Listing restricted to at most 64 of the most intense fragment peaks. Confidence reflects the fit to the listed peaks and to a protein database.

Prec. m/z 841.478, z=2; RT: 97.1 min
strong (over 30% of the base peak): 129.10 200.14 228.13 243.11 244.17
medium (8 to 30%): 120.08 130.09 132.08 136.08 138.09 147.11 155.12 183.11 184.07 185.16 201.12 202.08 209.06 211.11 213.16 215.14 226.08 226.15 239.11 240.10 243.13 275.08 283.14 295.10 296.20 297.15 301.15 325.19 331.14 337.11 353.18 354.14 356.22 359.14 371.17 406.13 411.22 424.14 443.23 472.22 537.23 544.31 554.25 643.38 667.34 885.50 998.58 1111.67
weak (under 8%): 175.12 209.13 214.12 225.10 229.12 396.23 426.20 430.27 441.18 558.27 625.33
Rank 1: LSNQQIIEIVNSVPK [0.99]
Elemental formula: C74H128N20O24 | Theoretical neutral mass: 1680.9410 Da | Bond coverage: 10 of 14 | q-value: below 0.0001 | Protein match: Histidinol dehydrogenase (hisD, A0A0B6AG46) | Protein positions: 57-71 | Precursor neutral mass: 1680.941 Da
Peak labels:
147.11  y(1)
244.17  y(2)
430.27  y(4)
544.31  y(5)
643.38  y(6)
885.50  y(8)
998.58  y(9)
1111.67  y(10)
201.12  b(2)
443.23  b(4)
129.10  y(1)-18
130.09  y(1)-17
226.15  y(2)-18
183.11  b(2)-18
297.15  b(3)-18
554.25  b(5)-17
667.34  b(6)-17
283.14  int(VNS-18)
301.15  int(VNS)
356.22  int(IIE)
371.17  int(NQQ)

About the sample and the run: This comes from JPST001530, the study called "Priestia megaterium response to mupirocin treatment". Sample: Priestia megaterium NBRC 15308 = ATCC 14581. The study examines the expression of two isoleucyl-tRNA synthetase genes (ileS1, constitutive; ileS2, stress-induced and conferring mupirocin resistance) in Priestia megaterium. Cells were grown under control conditions and with mupirocin, and their proteomes were analysed. Sample details: strain: NBRC 15308 (ATCC 14581). Enzymatic digestion was performed using trypsin. MS used: Q Exactive.